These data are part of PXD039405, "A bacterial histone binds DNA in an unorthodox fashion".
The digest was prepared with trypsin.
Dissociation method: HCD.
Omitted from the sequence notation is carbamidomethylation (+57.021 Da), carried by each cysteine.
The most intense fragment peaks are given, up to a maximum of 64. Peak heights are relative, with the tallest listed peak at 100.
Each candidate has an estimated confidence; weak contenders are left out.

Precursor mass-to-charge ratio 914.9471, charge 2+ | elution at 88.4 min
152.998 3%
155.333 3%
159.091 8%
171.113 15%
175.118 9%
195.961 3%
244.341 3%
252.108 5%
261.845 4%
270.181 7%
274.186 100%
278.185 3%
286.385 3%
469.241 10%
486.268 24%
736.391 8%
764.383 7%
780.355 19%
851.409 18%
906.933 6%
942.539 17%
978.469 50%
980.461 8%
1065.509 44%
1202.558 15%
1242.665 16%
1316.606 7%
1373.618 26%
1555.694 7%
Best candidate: VAVWGNHSPTMYPDVR
Chance of being right: 98%
Share of listed intensity explained: 84%
Bond coverage: 10 of 15
Protein: Malate dehydrogenase (mdh, P61973)
Taxon: Bdellovibrio bacteriovorus
Observed mass: 1827.880 Da
Order not shown by the fragments: V1-A2, P9-Y12, P13-D14
Fragment ions:
- 159.091: imm. W
- 171.113: b2
- 175.118: y1
- 252.108: NH internal
- 270.181: b3
- 274.186: y2
- 469.241: y4-NH3
- 486.268: y4
- 736.391: a7
- 764.383: b7
- 780.355: y13 2+
- 851.409: b8
- 978.469: y8
- 1065.509: y9
- 1202.558: y10
- 1316.606: y11
- 1373.618: y12
- 1555.694: b14